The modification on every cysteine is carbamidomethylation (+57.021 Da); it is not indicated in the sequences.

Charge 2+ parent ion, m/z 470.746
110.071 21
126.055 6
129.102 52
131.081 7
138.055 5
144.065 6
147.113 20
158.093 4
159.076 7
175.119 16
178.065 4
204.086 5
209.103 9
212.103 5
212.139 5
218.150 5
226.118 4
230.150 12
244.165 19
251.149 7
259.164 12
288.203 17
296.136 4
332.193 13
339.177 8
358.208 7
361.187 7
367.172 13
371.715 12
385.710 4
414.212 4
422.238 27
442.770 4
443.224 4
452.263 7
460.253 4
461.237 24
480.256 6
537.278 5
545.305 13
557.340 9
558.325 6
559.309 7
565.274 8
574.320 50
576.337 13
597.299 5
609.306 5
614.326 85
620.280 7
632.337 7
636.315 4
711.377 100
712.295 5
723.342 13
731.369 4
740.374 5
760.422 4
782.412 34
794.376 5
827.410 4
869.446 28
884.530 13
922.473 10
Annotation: -
Sequence: not identified

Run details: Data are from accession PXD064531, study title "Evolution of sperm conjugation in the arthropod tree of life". Sample details: organism: Lepyronia quadrangularis; material: spermatostyles (pooled from several males); extract: SDS-PAGE gel slice, in-gel tryptic digest; fraction: gel slice 3. The digesting enzyme was trypsin. Mass spectrometer used: Orbitrap Fusion Lumos.